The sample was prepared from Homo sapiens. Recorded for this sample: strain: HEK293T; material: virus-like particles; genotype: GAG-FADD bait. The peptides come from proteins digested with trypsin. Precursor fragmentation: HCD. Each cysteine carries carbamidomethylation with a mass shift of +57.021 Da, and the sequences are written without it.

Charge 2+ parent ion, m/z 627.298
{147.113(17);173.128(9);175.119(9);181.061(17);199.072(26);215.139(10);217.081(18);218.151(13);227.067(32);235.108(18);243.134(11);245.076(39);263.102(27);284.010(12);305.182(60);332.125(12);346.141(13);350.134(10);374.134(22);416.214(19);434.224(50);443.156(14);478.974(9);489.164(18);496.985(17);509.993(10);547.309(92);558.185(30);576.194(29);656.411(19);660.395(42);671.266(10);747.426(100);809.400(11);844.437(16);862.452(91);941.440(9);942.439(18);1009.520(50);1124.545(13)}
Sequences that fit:
  EDFDSLLQ[+0.9840]SAK (near certain)
PTMs: deamidation on Q8
Chemical formula: C54H84N12O22
Monoisotopic mass: 1252.5823 Da
Precursor neutral mass: 1252.581 Da
Residues whose order the peaks leave open: none
Matched peaks: 147.113 y_1, 218.151 y_2, 305.182 y_3, 434.224 y_4, 547.309 y_5, 660.395 y_6, 747.426 y_7, 862.452 y_8, 1009.520 y_9, 1124.545 y_10, 245.076 b_2, 416.214 y_4-H2O, 844.437 y_8-H2O, 227.067 b_2-H2O, 374.134 b_3-H2O, 489.164 b_4-H2O, 576.194 b_5-H2O, 217.081 a_2, 215.139 internal LQ[+0.9840]-CO, 235.108 internal DF-CO, 243.134 internal LQ[+0.9840], 263.102 internal DF, 332.125 internal FDS-H2O, 350.134 internal FDS